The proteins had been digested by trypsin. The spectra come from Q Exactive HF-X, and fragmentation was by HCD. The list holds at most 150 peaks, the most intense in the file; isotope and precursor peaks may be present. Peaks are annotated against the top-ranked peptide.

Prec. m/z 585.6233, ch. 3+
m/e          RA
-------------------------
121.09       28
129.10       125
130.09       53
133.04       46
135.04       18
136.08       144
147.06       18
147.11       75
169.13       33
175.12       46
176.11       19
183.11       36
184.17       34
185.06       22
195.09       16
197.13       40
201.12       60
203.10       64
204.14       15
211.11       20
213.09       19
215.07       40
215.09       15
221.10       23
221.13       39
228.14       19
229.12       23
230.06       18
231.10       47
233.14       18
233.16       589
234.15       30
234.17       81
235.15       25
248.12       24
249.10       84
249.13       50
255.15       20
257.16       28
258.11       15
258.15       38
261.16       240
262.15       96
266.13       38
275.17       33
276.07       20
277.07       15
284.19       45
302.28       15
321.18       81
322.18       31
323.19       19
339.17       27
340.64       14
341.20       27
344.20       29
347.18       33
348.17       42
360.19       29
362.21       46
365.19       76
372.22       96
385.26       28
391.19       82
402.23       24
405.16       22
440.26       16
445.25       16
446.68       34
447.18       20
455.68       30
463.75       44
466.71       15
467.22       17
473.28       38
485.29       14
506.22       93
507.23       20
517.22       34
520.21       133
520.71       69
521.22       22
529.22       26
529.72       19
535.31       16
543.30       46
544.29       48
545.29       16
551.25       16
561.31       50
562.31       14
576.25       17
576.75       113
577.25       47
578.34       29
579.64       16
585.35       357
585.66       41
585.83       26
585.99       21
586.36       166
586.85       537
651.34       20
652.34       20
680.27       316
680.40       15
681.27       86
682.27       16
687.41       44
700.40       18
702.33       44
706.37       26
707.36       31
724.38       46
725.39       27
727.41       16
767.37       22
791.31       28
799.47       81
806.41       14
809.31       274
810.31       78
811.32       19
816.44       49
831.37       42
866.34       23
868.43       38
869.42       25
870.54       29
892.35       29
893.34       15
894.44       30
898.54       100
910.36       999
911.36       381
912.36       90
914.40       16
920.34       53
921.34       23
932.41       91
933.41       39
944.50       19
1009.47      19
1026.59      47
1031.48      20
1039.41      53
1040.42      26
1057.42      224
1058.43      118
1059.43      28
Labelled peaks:
- y1 +K, 147.11
- y3 +GH, 341.20
- y4 +V, 440.26
- y6 +DM[+15.9949], 702.33
- y7 +E, 831.37
- y8 +T, 932.41
- y8^2, 466.71
- y9 +V, 1031.48
- b2 +QH, 266.13
- b3 +V, 365.19
- b5 +PV, 561.31
- b6 +Y, 724.38
- y1-H2O, 129.10
- y1-NH3, 130.09
- y7-CH4SO, 767.37
- y8-H2O, 914.40
- y9-H2O^2, 507.23
- b2-H2O, 248.12
- b2-NH3, 249.10
- b3-H2O, 347.18
- b3-NH3, 348.17
- b5-H2O, 543.30
- b5-NH3, 544.29
- b6-H2O, 706.37
- b6-NH3, 707.36
- b7-NH3, 806.41
- imm. Y, 136.08
- y8^2 isotope, 467.22
- b5-NH3 isotope, 545.29
- b5 isotope, 562.31
- b6 isotope, 725.39
- y8 isotope, 933.41
Best candidate: QHVPVYVTEDM[+15.9949]VGHK - 0.99
Modified residues: oxidation on M11
Molecular formula: C77H119N21O24S
Calculated monoisotopic mass: 1753.8458 Da
Explained intensity: 15%
Bond coverage: 10 of 14